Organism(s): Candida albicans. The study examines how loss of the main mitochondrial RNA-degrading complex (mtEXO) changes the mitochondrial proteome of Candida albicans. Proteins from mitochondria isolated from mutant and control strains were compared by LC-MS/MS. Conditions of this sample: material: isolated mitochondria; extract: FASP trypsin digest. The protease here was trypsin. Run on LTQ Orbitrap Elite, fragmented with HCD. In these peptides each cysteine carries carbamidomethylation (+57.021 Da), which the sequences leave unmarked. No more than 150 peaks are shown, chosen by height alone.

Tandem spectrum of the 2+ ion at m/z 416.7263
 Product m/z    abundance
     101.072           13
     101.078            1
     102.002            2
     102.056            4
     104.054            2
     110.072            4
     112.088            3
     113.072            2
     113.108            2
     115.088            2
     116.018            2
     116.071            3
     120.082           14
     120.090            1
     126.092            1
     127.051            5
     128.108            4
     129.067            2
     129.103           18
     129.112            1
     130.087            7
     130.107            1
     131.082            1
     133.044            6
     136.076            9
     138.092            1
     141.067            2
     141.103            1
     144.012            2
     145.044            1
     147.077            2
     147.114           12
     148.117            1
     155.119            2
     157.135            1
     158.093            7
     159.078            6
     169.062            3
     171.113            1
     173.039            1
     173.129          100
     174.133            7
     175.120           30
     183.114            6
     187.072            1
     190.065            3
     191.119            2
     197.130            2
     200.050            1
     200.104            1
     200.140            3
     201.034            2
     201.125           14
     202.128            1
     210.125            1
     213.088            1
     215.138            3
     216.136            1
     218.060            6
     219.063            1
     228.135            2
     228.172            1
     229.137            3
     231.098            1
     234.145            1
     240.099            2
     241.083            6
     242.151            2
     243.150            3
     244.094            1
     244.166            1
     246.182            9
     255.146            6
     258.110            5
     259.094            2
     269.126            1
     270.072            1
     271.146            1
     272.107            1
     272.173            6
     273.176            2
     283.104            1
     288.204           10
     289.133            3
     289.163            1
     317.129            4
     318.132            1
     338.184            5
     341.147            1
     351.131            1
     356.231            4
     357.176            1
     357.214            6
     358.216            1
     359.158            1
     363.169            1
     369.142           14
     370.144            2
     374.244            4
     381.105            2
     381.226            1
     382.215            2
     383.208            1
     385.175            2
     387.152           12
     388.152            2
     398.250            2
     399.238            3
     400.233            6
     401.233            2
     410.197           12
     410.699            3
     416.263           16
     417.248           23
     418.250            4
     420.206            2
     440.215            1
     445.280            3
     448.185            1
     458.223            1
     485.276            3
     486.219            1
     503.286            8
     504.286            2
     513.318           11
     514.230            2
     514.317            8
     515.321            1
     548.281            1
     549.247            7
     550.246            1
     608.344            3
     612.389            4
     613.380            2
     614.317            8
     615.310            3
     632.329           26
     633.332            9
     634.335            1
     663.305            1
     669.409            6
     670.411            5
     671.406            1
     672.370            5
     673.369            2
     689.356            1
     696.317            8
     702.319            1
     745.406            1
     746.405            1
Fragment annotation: y1+ +K at 147.114 | y2+ +V at 246.182 | y3+ +Q at 374.244 | y4+ +E at 503.286 | y5+ +E at 632.329 | y6+ +L at 745.406 | b2+ +SL at 201.125 | y1-H2O+ at 129.103 | y1-NH3+ at 130.087 | y2-H2O+ at 228.172 | y3-H2O+ at 356.231 | y3-NH3+ at 357.214 | y4-H2O+ at 485.276 | y5-H2O+ at 614.317 | b2-H2O+ at 183.114 | a2+ at 173.129 | int. EQV at 357.176 | int. EEQ-H2O at 369.142 | int. EEQ at 387.152 | int. EEQV at 486.219 | Q immonium at 101.072 | E immonium at 102.056 | y1-H2O+ M+1 at 130.107 | y1+ M+1 at 148.117 | a2+ M+1 at 174.133 | b2+ M+1 at 202.128 | y3-NH3+ M+1 at 358.216 | int. EEQ-H2O M+1 at 370.144 | int. EEQ M+1 at 388.152 | y4+ M+1 at 504.286 | y5+ M+1 at 633.332 | y5+ M+2 at 634.335 | y6+ M+1 at 746.405
Peptide call: SLEEQVK
Reliability: high, 99%
Next best: none close
Mods: none; Molecular formula: C35H61N9O14; Matched intensity: 43%; Backbone bonds with an ion: 6 of 6